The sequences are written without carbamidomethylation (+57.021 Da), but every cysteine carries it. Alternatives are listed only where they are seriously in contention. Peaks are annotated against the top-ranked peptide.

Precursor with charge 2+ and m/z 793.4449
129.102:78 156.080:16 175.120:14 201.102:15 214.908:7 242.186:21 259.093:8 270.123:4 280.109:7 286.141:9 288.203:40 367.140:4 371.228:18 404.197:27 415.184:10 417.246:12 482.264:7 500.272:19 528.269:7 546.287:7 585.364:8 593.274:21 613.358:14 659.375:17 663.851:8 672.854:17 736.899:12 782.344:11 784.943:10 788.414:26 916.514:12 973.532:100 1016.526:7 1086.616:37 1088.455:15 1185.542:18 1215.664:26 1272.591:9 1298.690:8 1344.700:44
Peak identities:
175.120	y1
288.203	y2
417.246	y3
546.287	y4
659.375	y5
788.414	y6
916.514	y7
973.532	y8
1086.616	y9
1215.664	y10
1344.700	y11
672.854	y11++
736.899	y12++
242.186	b2
371.228	b3
500.272	b4
613.358	b5
1298.690	b11
663.851	y11-H2O++
482.264	b4-H2O
585.364	a5
259.093	internal EE
Assignment: LKEEIGKELEELR
Confidence in the match: confident
Elemental formula: C69H120N18O24
Theoretical neutral mass: 1584.8723 Da
Cleavages seen: 12 of 12
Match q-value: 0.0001
Protein's organism: Homo sapiens
Order taken from the database: none

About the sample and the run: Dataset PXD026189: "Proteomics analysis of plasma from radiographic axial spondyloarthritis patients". This one is from Homo sapiens. Recorded for this sample: material: depleted plasma; treatment: adalimumab; clinical group: axial spondyloarthritis, non-responder. Proteolysis was carried out with trypsin. Which instrument? Q Exactive HF.